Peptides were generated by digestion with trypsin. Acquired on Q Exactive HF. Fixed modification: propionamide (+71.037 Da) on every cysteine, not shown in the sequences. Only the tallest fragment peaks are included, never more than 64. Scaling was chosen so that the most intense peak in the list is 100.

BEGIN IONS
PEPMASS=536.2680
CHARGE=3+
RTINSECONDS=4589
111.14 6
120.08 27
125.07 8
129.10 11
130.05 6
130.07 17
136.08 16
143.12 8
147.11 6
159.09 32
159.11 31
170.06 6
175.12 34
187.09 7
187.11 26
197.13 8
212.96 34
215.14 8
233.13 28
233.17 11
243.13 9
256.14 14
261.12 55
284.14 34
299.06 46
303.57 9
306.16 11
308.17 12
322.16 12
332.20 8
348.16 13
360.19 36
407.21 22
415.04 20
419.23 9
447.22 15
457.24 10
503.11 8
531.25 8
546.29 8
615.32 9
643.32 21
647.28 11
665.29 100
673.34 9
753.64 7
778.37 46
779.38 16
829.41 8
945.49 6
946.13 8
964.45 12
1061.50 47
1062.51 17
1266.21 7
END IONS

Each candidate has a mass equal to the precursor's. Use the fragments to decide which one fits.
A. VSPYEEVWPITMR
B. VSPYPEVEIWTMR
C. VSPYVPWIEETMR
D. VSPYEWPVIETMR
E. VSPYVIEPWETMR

VSPYVPWIEETMR, listed as C.

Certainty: 99%
Fragment annotation: [(665.29, "y5"), (261.12, "PY internal"), (1061.50, "y8"), (778.37, "y6"), (360.19, "PYV internal"), (175.12, "y1"), (284.14, "PW internal"), (159.09, "imm(W)"), (159.11, "a2"), (233.13, "PY-CO internal"), (187.11, "b2"), (407.21, "y3"), (643.32, "PYVPW internal"), (136.08, "imm(Y)"), (447.22, "b4"), (256.14, "PW-CO internal"), (348.16, "SPY internal"), (964.45, "y7"), (306.16, "y2"), (647.28, "y5-H2O"), (457.24, "PYVP internal"), (419.23, "a4"), (243.13, "IE internal"), (829.41, "b7"), (531.25, "y8^2+"), (197.13, "VP internal"), (215.14, "IE-CO internal"), (546.29, "b5")]